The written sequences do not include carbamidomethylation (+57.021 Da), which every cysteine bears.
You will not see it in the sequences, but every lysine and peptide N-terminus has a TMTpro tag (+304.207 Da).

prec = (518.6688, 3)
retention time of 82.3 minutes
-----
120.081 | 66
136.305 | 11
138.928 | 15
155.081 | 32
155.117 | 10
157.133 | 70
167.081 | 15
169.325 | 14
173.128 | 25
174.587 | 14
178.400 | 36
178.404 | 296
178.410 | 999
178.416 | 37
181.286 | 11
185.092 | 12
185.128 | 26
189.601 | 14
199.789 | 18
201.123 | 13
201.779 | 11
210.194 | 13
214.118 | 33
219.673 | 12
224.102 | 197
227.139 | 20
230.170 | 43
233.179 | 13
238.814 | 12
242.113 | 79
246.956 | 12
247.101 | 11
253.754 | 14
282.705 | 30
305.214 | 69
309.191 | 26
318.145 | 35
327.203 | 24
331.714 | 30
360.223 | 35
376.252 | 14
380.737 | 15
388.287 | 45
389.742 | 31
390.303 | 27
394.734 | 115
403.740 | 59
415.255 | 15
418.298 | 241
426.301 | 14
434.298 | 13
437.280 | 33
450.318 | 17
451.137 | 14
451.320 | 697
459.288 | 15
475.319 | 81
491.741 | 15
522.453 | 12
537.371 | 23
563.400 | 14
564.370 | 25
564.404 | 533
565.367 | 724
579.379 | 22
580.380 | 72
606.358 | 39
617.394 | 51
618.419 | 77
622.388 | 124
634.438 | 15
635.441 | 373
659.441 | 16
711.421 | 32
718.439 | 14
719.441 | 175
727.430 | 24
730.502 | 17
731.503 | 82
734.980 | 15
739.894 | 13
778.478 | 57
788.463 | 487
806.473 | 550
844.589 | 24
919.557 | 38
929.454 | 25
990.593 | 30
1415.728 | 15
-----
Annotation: 120.081 is immonium F, 155.081 is int PG, 157.133 is int IA-28, 173.128 is int SI-28, 185.128 is int IA, 201.123 is int SI, 224.102 is int PGS-18, 242.113 is int PGS, 282.705 is y2^2+, 305.214 is cleaved tag, 390.303 is a1, 418.298 is b1, 434.298 is y1-17, 451.320 is y1, 537.371 is a2, 564.404 is y2, 565.367 is b2, 618.419 is y3-17, 635.441 is y3, 719.441 is b4, 731.503 is y4-17, 778.478 is a5, 788.463 is b5-18, 806.473 is b5, 919.557 is b6, 990.593 is b7
Hits:
1) LFPGSIALK | 0.99
Modified residues: only the fixed ones; Elemental formula: C62[13C]14H126N12[15N]4O17; Taxon: Homo sapiens; Specificity: one end was not made by the enzyme

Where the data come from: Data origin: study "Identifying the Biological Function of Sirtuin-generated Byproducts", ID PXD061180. The origin of the sample is Homo sapiens. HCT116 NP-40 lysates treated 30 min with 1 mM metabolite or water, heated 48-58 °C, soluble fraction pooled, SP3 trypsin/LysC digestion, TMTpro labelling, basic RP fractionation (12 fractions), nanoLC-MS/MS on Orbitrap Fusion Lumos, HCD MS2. Sample conditions: strain: HCT116; material: cell lysate; extract: soluble fraction after 48-58 °C heat gradient; multiplexed treatments: water control, O-acetyl-ADP-ribose, ADP-ribose, nicotinamide, NAD, AMP (1 mM each). Proteins were subjected to digestion with trypsin. How were the spectra acquired? On Orbitrap Fusion Lumos, using HCD.